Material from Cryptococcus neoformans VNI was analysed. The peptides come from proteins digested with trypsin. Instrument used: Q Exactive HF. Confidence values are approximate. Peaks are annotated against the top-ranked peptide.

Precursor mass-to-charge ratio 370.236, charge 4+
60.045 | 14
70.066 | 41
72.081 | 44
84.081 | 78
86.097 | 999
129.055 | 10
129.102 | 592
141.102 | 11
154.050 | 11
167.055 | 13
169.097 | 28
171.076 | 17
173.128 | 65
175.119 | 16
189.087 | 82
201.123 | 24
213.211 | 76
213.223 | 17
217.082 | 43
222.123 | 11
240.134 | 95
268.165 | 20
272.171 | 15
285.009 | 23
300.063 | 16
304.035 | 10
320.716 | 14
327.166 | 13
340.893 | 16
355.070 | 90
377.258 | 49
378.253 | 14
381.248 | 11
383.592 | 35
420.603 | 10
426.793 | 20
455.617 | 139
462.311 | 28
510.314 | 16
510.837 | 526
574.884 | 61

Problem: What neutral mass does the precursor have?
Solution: 1476.915 Da, obtained as 4 × (m/z − 1.00728).

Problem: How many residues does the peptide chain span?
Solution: Residues: 13.

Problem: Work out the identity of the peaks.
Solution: 175.119 (y1) | 272.171 (y2) | 320.716 (y5²⁺) | 377.258 (y6²⁺) | 426.793 (y7²⁺) | 462.311 (y8²⁺) | 510.837 (y9²⁺) | 340.893 (y9³⁺) | 574.884 (y10²⁺) | 383.592 (y10³⁺) | 455.617 (y12³⁺) | 201.123 (b2) | 510.314 (y4-NH3) | 173.128 (a2) | 141.102 (internal-PA-CO) | 169.097 (internal-PA) | 189.087 (internal-SE-CO) | 217.082 (internal-SE) | 268.165 (internal-PAV) | 381.248 (internal-PAVL) | 60.045 (imm S) | 70.066 (imm P) | 72.081 (imm V) | 84.081 (imm K-NH3) | 86.097 (imm L/I)

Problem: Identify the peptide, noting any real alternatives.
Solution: LSEKPAVLLVRPR, very high, 99%

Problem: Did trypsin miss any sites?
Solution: Missed cleavages: none.